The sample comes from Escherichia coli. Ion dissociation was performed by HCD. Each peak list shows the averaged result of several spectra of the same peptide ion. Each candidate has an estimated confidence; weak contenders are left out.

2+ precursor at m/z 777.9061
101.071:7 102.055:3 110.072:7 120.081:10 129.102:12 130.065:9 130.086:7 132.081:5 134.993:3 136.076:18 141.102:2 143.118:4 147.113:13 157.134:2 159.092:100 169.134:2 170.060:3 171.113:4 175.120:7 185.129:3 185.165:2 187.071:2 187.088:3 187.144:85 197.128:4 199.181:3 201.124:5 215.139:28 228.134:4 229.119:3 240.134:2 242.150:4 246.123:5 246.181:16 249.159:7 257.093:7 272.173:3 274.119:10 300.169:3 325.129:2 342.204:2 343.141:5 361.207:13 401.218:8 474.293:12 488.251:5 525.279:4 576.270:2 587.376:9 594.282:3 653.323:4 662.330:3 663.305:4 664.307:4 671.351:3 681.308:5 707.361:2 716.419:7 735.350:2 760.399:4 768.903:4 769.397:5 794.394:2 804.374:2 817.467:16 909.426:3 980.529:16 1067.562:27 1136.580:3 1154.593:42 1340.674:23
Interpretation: TLWSSYTEIIDVK
Conf.: 99%
Formula: C72H111N15O23; Order not shown by the fragments: T1-L2
Peak assignments: 147.113 y1, 246.181 y2, 361.207 y3, 474.293 y4, 587.376 y5, 716.419 y6, 817.467 y7, 980.529 y8, 1067.562 y9, 1154.593 y10, 1340.674 y11, 215.139 b2, 401.218 b3, 488.251 b4, 129.102 y1-H2O, 130.086 y1-NH3, 525.279 y9-H2O^2, 1136.580 y10-H2O, 662.330 y11-NH3^2, 197.128 b2-H2O, 187.144 a2, 768.903 precursor-H2O^2, 769.397 precursor-NH3^2, 201.124 internal-ID-CO, 229.119 internal-ID, 246.123 internal-WS-CO, 272.173 internal-LW-CO, 274.119 internal-WS, 300.169 internal-LW, 342.204 internal-IID, 102.055 imm E, 136.076 imm Y, 159.092 imm W